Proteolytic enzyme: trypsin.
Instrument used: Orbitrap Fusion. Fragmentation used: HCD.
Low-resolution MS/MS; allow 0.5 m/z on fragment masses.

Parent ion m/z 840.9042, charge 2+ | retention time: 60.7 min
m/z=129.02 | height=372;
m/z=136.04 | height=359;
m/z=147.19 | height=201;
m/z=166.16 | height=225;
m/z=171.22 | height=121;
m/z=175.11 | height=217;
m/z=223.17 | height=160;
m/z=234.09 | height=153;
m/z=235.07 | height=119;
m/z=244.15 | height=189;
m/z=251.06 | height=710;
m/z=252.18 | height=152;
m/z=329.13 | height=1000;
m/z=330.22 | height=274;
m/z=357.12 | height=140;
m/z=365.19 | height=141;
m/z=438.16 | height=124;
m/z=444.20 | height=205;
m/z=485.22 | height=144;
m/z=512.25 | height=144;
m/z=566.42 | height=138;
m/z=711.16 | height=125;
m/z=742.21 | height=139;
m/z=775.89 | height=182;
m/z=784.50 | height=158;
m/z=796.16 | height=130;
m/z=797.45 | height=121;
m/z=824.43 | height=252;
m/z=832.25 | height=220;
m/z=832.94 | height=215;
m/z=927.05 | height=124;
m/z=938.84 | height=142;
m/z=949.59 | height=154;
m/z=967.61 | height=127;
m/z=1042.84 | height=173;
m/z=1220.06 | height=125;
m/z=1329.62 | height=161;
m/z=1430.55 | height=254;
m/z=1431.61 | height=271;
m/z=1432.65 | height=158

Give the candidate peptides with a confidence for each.
LHTDDELNWLDPGR
Estimated confidence: firm, 99%

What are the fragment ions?
175.11: y1 | 223.17: a2 | 251.06: b2 | 329.13: y3 | 444.20: y4 | 711.16: b6 | 784.50: y13²⁺ | 824.43: b7 | 1329.62: y11 | 1430.55: y12 | 1431.61: b12-H2O

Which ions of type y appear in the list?
y1, y3, y4, y11, y12 and y13.